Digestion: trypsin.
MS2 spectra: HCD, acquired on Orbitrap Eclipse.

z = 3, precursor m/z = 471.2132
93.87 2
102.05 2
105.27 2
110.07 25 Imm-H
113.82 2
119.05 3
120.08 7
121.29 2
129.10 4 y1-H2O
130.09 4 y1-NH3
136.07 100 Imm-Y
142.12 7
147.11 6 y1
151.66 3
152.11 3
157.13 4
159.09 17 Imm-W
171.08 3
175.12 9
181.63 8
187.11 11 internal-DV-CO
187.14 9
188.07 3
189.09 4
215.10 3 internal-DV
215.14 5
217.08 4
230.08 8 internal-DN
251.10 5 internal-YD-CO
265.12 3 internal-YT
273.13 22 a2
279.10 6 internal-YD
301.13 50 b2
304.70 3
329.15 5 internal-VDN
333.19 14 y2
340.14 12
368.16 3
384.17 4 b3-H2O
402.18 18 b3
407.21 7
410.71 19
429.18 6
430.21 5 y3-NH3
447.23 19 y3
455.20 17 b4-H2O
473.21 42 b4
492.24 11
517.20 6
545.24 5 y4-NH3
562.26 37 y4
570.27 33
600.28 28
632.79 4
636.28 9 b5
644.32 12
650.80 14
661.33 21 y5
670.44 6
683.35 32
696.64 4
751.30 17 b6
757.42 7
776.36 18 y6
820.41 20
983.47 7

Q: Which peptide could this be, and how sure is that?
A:
1. HYTAYDVDNWK	0.99
Looks chimeric with: LTSEYHIYMTR, charge 3, m/z 471.90; its peaks: 175.12 (y1); 215.14 (b2); 407.21 (y3); 570.27 (y4); 683.35 (y5); 820.41 (y6); 983.47 (y7)